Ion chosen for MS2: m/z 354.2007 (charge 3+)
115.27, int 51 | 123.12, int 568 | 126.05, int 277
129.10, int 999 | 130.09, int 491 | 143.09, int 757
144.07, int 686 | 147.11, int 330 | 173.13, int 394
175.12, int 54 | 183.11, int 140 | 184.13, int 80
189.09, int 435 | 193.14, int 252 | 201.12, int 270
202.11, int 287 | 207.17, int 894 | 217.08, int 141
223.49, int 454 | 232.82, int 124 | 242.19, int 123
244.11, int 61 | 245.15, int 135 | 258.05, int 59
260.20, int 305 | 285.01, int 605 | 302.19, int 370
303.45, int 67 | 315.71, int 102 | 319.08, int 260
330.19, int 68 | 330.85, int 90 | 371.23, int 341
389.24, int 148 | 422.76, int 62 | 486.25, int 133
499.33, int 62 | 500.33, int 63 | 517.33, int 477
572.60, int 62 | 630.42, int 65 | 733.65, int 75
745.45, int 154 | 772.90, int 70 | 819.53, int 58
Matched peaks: 147.11 y1 +K, 260.20 y2 +I, 389.24 y3 +E, 517.33 y4 +K, 630.42 y5 +I, 315.71 y5(2+), 745.45 y6 +D, 422.76 y7(2+) +V, 217.08 b2 +DT, 129.10 y1-H2O, 130.09 y1-NH3, 242.19 y2-H2O, 371.23 y3-H2O, 499.33 y4-H2O, 189.09 a2, 486.25 DIKE internal
ID: DTVDIKEIK
Assignment confidence: firm
Next best: none
Precursor mass error: -0.9 ppm
Backbone bonds with an ion: 7 of 8
Source protein: DNA/RNA-binding protein Alba (albA, Q8TZV1)
Protein positions: 58-66

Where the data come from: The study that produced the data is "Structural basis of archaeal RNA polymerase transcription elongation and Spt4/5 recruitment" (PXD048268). Biological source: Pyrococcus furiosus. The proteins underwent trypsin digestion. Measured on Q Exactive HF.